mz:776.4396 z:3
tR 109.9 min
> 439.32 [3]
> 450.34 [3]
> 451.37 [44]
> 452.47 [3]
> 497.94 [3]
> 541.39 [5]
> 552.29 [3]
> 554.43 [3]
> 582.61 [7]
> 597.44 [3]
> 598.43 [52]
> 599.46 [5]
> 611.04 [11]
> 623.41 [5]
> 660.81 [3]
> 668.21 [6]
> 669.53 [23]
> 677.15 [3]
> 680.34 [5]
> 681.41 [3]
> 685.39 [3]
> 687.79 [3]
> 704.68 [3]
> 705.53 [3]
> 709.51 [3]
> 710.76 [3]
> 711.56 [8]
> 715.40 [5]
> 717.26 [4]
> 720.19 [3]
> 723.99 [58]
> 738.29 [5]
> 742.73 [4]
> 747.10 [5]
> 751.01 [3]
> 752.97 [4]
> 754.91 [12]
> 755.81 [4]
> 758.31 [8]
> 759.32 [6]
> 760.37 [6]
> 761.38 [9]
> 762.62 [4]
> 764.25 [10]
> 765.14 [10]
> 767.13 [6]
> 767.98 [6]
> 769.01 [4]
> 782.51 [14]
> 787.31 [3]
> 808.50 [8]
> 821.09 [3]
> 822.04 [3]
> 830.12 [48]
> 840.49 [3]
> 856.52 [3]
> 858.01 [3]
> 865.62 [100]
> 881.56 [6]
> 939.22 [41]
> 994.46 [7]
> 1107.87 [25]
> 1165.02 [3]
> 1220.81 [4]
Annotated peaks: 451.37 is y(1) +K[TMTpro], 598.43 is y(2) +F, 669.53 is y(3) +A, 782.51 is y(4) +L, 881.56 is y(5) +V, 1220.81 is y(9), 611.04 is y(9)++, 808.50 is b(5), 994.46 is b(6) +W, 723.99 is b(11)++, 830.12 is b(13)++ +VL, 865.62 is b(14)++ +A, 939.22 is b(15)++ +F, 452.47 is y(1) isotope, 599.46 is y(2) isotope
Ranked matches:
* [TMTpro]-MDGSIWLGPNAVLAFK[TMTpro] (0.99)
Monoisotopic mass: 2326.3005 Da
Organism: Homo sapiens

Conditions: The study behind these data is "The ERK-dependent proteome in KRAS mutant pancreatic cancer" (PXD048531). Sample from Homo sapiens. The study maps ERK-dependent protein and phosphosite changes in KRAS mutant pancreatic cancer cell lines treated with the selective ERK1/2 inhibitor SCH772984 or DMSO for 1 and 24 h. Each cell line forms one TMTpro 16-plex set (quadruplicates per condition and time), fractionated by high-pH reversed phase and analysed for global proteome and Fe-NTA/TiO2-enriched phosphoproteome. Conditions of this sample: material: cultured cells; health: pancreatic ductal adenocarcinoma (KRAS mutant); extract: total peptides (global proteome); multiplexed conditions: SCH772984 1 uM vs vehicle (DMSO), 1 h and 24 h; fraction: 8. Peptides were produced with trypsin as the protease. Instrument = Orbitrap Fusion Lumos; fragmentation = CID. Fragment masses are of low resolution, good to about 0.5 m/z.